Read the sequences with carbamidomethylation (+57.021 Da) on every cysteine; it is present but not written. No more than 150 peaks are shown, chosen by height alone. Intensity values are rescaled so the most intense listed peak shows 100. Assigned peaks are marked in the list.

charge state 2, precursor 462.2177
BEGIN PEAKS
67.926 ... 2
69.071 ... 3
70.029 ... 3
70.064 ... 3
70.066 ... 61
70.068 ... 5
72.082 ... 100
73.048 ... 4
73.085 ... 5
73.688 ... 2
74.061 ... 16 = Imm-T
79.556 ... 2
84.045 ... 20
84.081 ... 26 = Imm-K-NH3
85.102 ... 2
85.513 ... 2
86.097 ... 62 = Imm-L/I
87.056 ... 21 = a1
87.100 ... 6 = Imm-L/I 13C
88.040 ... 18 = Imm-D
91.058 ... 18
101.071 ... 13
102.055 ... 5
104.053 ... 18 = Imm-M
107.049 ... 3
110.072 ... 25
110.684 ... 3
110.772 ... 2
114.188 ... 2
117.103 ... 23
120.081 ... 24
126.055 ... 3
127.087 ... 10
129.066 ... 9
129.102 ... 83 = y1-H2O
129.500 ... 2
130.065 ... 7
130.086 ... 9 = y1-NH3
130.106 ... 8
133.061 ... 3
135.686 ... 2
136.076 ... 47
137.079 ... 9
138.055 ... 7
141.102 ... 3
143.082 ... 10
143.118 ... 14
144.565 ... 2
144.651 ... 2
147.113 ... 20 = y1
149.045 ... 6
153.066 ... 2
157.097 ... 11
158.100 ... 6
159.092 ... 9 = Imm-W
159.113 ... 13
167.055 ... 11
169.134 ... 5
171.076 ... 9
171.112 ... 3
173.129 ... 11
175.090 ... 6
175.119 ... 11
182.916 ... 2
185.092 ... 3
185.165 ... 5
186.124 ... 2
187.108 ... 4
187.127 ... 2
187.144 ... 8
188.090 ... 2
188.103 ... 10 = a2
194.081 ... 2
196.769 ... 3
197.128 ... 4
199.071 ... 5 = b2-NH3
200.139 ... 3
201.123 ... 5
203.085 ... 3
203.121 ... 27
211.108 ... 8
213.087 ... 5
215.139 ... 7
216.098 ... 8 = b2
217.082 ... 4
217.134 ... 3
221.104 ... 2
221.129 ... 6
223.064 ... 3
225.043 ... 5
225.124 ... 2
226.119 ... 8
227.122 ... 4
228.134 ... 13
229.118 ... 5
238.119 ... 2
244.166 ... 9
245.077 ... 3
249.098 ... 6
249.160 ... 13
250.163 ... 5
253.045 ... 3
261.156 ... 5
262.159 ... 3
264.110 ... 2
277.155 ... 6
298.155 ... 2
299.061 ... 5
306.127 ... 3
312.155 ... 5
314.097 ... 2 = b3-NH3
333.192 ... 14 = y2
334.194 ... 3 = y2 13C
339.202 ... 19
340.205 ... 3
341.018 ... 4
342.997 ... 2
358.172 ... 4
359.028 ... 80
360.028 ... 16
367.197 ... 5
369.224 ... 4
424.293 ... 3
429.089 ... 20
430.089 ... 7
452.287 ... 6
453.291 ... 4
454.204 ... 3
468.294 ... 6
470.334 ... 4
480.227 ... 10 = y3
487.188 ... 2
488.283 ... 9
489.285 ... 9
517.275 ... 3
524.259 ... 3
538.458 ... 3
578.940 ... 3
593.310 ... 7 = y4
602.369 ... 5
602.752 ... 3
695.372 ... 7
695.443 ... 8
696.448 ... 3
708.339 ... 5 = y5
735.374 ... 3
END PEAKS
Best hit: NTDLM(ox)WK [firm, 99%]
PTMs: oxidation on M5
Calculated monoisotopic mass: 922.4219 Da
Precursor error: -1.1 ppm
Intensity explained: 25%
Backbone bonds with an ion: 5 of 6
Observed mass: 922.421 Da

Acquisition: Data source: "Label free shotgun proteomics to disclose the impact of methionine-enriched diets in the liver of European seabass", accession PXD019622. Source organism: Dicentrarchus labrax. Experimental condition: material: liver; time: 85 days of feeding. Digestion was done with trypsin. Data acquired on Q Exactive.